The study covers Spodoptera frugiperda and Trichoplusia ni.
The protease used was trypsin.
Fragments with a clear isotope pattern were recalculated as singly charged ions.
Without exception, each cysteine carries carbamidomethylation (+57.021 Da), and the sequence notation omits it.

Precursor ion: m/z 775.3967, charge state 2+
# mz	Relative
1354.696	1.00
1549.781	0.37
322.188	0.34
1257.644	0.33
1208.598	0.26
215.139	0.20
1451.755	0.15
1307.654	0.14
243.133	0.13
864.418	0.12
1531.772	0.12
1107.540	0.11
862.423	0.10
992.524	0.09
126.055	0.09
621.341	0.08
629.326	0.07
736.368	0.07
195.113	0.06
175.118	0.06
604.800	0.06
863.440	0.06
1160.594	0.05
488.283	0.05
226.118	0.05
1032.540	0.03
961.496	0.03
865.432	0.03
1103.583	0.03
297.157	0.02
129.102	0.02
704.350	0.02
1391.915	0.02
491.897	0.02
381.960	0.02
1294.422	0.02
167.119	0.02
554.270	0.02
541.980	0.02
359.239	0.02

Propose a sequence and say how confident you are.
EIVTDKQDALDFR
Estimated confidence: 99%
Other candidates: none

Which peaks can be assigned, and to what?
175.118  y1
215.139  a2
243.133  b2
322.188  y2
554.270  y9 2+
604.800  y10 2+
621.341  y5
736.368  y6
864.418  y7
992.524  y8
1107.540  y9
1208.598  y10
1307.654  y11
1549.781  precursor

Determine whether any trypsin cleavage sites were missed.
Yes; the enzyme missed 1, after K6.

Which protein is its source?
Cyclin-dependent kinase 12 (LOC113492083, A0A7E5VA88, Trichoplusia ni), residues 564 to 576.

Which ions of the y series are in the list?
y1, y2, y5, y6, y7, y8, y9, y10 and y11.